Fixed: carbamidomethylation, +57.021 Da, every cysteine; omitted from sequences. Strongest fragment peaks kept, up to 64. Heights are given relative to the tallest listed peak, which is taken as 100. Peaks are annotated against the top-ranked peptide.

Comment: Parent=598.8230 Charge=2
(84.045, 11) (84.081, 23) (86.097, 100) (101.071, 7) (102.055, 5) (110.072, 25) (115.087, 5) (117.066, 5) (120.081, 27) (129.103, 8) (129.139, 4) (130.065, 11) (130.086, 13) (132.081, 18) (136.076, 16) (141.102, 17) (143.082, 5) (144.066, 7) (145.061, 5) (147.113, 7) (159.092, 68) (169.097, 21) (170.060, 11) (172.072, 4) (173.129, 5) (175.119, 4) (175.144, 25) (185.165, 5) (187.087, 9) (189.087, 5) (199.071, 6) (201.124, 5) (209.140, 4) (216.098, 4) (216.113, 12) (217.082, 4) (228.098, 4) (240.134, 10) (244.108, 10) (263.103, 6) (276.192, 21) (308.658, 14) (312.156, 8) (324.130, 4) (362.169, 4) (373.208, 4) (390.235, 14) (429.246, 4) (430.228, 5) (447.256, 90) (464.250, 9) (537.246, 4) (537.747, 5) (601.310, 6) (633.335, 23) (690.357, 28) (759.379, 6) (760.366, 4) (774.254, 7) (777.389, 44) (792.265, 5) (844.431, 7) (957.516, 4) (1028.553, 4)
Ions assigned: imm. L/I = 86.097, imm. H = 110.072, imm. K-NH3 = 84.081, b2 = 169.097, a2 = 141.102, imm. Y = 136.076, y1-NH3 = 130.086, b3 = 240.134, y4 = 464.250, y1-H2O = 129.103, y1 = 147.113, y8 = 844.431, y5 = 601.310, y10 = 1028.553, y9 = 957.516
Matches: {"APALGSVHGPYK": "fair"}

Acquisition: The sample analysed here came from Staphylococcus aureus. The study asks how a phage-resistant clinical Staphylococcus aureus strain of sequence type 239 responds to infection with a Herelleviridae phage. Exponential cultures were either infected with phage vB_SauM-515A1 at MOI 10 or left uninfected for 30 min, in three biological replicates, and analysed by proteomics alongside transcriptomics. For digestion, trypsin was used. Data acquired on Q Exactive HF.